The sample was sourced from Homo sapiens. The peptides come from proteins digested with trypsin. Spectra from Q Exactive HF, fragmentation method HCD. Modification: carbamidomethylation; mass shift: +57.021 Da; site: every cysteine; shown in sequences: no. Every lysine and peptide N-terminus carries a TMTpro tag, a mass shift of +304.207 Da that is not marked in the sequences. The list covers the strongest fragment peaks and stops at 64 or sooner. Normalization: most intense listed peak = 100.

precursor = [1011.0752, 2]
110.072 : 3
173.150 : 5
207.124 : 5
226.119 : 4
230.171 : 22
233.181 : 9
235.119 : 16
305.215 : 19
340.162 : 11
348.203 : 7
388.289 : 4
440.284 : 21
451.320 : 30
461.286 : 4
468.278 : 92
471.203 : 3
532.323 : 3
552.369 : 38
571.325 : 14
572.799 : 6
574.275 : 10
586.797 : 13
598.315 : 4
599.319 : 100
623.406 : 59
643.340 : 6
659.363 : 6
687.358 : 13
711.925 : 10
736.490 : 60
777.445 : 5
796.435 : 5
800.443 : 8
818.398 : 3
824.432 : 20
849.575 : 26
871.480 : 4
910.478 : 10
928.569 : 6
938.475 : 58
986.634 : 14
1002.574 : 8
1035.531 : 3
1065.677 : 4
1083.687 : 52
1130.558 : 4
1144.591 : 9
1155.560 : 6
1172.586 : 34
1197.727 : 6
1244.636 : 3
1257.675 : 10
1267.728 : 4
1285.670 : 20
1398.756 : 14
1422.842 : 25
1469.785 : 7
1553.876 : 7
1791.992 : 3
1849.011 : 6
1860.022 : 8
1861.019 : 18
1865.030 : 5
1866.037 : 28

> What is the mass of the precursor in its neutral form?
2020.136 Da, where the mass equals 2 times (m/z − 1.00728).

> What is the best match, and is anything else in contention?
{"YMPQNPHIIATK": "90%"}

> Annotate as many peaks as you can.
110.072 [immonium H]; 207.124 [internal PH-CO]; 226.119 [internal PQ]; 235.119 [internal PH]; 305.215 [tag ion]; 340.162 [internal PQN]; 348.203 [internal PHI]; 440.284 [a1]; 451.320 [y1]; 461.286 [internal PHII]; 468.278 [b1]; 471.203 [internal MPQN]; 532.323 [internal PHIIA]; 552.369 [y2]; 571.325 [a2]; 574.275 [internal PQNPH]; 586.797 [b7 2+]; 599.319 [b2]; 623.406 [y3]; 643.340 [b8 2+]; 687.358 [internal PQNPHI]; 711.925 [y10 2+]; 736.490 [y4]; 777.445 [y11 2+]; 796.435 [a4]; 824.432 [b4]; 849.575 [y5]; 910.478 [a5]; 938.475 [b5]; 986.634 [y6]; 1002.574 [prec-NH3 2+]; 1035.531 [b6]; 1065.677 [y7-H2O]; 1083.687 [y7]; 1144.591 [a7]; 1155.560 [b7-NH3]; 1172.586 [b7]; 1197.727 [y8]; 1257.675 [a8]; 1285.670 [b8]; 1398.756 [b9]; 1422.842 [y10]; 1469.785 [b10]; 1553.876 [y11]